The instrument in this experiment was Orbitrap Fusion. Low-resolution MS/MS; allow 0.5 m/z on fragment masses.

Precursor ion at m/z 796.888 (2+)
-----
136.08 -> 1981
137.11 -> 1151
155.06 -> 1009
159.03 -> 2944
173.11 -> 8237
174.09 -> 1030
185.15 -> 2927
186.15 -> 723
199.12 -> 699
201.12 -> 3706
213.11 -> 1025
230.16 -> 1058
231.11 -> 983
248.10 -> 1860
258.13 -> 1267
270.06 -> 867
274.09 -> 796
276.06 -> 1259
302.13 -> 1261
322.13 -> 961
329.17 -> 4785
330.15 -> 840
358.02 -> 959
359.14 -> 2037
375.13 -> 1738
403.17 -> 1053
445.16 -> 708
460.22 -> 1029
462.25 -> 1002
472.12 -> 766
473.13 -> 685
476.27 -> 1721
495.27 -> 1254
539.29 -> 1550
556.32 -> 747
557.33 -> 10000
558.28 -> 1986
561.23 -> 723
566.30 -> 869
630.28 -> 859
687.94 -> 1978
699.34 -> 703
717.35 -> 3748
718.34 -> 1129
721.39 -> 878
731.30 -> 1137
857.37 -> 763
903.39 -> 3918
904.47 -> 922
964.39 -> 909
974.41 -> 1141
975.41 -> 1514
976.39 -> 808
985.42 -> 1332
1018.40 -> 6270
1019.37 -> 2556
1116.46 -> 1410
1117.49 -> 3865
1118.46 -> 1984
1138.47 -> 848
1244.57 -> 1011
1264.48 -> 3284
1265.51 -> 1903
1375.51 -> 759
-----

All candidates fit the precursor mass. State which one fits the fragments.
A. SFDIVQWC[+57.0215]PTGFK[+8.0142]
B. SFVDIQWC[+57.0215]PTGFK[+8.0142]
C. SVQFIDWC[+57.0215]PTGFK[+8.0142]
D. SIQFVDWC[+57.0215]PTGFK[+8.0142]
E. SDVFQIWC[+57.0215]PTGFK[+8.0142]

SIQFVDWC[+57.0215]PTGFK[+8.0142] (D). b and y ions matched: 7 for A, 8 for B, 10 for C, 13 for D and 7 for E.

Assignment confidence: high
Marked peaks: 155.06 -> y(1), 302.13 -> y(2), 460.22 -> y(4), 557.33 -> y(5), 717.35 -> y(6), 903.39 -> y(7), 1018.40 -> y(8), 1117.49 -> y(9), 1264.48 -> y(10), 201.12 -> b(2), 329.17 -> b(3), 476.27 -> b(4), 539.29 -> y(5)-H2O, 699.34 -> y(6)-H2O, 1375.51 -> y(11)-NH3, 687.94 -> y(11)-H2O²⁺, 1116.46 -> b(9)-NH3, 173.11 -> a(2), 359.14 -> y(3) or y(6)²⁺, 159.03 -> immonium W, 718.34 -> y(6) 13C, 904.47 -> y(7) 13C, 1118.46 -> y(9) 13C, 1265.51 -> y(10) 13C